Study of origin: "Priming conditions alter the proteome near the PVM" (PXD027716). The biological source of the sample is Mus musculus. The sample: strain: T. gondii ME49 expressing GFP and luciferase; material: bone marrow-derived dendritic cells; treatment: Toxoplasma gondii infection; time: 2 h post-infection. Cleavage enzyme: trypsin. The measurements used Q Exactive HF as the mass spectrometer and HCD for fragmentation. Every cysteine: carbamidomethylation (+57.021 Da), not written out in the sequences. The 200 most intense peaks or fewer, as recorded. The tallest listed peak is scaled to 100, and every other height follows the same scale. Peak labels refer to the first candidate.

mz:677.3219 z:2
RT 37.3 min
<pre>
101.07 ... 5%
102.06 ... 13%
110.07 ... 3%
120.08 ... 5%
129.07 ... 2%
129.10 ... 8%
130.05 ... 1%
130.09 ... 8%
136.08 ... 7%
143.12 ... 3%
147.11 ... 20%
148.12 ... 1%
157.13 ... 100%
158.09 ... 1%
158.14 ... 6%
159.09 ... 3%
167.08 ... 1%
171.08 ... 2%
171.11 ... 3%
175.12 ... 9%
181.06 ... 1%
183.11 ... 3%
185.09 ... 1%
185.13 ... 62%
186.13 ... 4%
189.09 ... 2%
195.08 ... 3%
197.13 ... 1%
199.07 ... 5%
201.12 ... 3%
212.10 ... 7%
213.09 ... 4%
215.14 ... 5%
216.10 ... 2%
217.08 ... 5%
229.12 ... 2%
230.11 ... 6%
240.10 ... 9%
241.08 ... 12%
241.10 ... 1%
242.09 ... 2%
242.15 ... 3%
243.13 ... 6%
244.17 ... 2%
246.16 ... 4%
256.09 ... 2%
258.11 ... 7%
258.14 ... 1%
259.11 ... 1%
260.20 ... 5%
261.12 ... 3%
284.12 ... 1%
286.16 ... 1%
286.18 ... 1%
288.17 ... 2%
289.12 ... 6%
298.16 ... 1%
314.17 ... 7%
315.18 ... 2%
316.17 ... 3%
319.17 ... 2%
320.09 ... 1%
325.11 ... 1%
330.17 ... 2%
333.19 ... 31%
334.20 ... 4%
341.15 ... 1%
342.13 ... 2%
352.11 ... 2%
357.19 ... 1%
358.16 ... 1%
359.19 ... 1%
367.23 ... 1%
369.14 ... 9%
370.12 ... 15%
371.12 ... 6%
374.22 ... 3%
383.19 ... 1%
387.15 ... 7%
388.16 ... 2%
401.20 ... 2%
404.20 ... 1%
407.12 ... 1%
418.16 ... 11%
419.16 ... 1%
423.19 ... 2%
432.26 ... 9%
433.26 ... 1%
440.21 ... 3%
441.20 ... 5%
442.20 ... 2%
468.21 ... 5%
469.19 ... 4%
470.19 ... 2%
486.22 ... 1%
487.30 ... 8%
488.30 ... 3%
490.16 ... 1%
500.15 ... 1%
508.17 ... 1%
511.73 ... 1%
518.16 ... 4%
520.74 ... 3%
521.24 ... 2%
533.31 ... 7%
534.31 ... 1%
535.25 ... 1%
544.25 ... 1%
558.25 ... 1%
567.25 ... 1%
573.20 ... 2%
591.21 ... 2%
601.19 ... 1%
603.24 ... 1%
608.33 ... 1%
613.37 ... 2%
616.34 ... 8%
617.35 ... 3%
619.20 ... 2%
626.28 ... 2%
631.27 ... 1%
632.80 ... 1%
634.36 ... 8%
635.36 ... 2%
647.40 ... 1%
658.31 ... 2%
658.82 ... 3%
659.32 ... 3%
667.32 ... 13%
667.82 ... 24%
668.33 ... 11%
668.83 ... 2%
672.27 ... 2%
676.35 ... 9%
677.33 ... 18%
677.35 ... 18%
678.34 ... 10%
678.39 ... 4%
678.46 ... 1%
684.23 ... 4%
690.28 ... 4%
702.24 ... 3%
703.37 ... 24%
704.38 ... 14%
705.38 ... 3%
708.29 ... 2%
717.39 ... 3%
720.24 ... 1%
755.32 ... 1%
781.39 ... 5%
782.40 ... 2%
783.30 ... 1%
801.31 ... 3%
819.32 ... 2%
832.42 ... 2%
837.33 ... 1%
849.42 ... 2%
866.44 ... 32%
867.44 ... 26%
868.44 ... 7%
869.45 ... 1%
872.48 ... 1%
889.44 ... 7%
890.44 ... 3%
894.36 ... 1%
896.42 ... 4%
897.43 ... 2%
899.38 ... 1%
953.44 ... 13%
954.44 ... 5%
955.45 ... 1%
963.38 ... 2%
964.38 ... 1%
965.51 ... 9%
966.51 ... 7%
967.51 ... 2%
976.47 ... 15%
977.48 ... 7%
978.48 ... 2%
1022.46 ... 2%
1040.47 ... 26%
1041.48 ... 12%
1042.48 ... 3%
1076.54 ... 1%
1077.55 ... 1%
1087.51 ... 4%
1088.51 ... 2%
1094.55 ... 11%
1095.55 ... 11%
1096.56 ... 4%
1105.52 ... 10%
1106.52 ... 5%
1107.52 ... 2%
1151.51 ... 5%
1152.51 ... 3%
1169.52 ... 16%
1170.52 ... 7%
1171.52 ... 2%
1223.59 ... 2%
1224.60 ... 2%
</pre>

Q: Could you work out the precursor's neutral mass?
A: 1352.629 Da, found by subtracting 1.00728 from the m/z and multiplying the difference by 2.

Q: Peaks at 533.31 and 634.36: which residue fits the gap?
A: It works out to 101.05, which fits threonine (T) (residue mass 101.05).

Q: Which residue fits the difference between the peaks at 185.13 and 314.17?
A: Subtraction gives 129.04, which matches the residue mass of glutamate (E) (129.04).

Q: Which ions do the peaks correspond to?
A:
imm. E: 102.06
y1-H2O: 129.10
y1-NH3: 130.09
y1: 147.11
y1 isotope: 148.12
a2: 157.13
a2 isotope: 158.14
imm. W: 159.09
int TV-H2O: 183.11
b2: 185.13
b2 isotope: 186.13
int ES-CO: 189.09
int ES-H2O: 199.07
int TV: 201.12
int LE-CO: 215.14
int ES: 217.08
int LE: 243.13
int VW: 286.16
a3: 286.18
b3: 314.17
y2-H2O: 315.18
y2-NH3: 316.17
int GDM[Oxidation]: 320.09
int LES: 330.17
y2: 333.19
y2 isotope: 334.20
b4-H2O: 383.19
b4: 401.20
int SGDM[Oxidation]: 407.12
y3: 432.26
y3 isotope: 433.26
b5-H2O: 440.21
y9-H2O++: 511.73
y9++: 520.74
y9++ isotope: 521.24
y4: 533.31
y4 isotope: 534.31
y5-H2O: 616.34
y5-H2O isotope: 617.35
y11-H2O++: 632.80
y5: 634.36
y5 isotope: 635.36
p++: 677.33
y6-CH4SO: 717.39
y6: 781.39
y6 isotope: 782.40
y7-CH4SO: 832.42
y8-CH4SO: 889.44
y8-CH4SO isotope: 890.44
y7: 896.42
y7 isotope: 897.43
y8: 953.44
y8 isotope: 954.44
y8 2nd isotope: 955.45
y9-CH4SO: 976.47
y9-CH4SO isotope: 977.48
y9-CH4SO 2nd isotope: 978.48
y9-H2O: 1022.46
y9: 1040.47
y9 isotope: 1041.48
y9 2nd isotope: 1042.48
y10-CH4SO: 1105.52
y10-CH4SO isotope: 1106.52
y10-CH4SO 2nd isotope: 1107.52
y10-H2O: 1151.51
y10-H2O isotope: 1152.51
y10: 1169.52
y10 isotope: 1170.52
y10 2nd isotope: 1171.52

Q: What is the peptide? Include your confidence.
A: ALESGDM[Oxidation]TTVWK - almost certain

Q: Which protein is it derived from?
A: Ras GTPase-activating-like protein IQGAP1 (Iqgap1, Q9JKF1), residues 466 to 477.

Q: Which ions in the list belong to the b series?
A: b2, b3 and b4.